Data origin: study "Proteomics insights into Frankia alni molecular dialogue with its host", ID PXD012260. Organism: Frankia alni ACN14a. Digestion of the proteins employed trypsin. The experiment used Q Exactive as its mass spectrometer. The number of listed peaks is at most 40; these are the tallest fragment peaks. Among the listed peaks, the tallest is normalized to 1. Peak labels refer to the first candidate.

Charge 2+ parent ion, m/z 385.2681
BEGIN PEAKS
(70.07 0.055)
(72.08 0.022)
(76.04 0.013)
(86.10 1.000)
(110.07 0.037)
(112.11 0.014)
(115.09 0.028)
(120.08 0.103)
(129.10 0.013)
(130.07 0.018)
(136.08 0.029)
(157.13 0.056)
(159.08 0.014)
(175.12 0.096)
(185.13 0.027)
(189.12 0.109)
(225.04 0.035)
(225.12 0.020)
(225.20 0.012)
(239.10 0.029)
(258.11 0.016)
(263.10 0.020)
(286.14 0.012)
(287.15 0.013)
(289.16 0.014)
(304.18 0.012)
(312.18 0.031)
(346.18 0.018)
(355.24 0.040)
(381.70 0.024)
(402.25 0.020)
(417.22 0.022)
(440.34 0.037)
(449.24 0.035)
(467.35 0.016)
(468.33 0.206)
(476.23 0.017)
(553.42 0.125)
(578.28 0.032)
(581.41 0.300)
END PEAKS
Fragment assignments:
  72.08 immonium V
  76.04 y1
  86.10 immonium L/I
  189.12 y2
  355.24 b3
  440.34 a4
  468.33 b4
  553.42 a5
  581.41 b5
Best match: RVVILLG
Match probability: 90%
Mods: none | Formula: C36H68N10O8 | Precursor mass error: -0.7 ppm | Explained intensity: 68% | Cleavages seen: 4 of 6 | From protein: R3H domain-containing protein (FRAAL6880, Q0RAN8) | Location: 179-185 | Species: Frankia alni | Precursor neutral mass: 768.522 Da | Residues the ladder does not order: R1-V3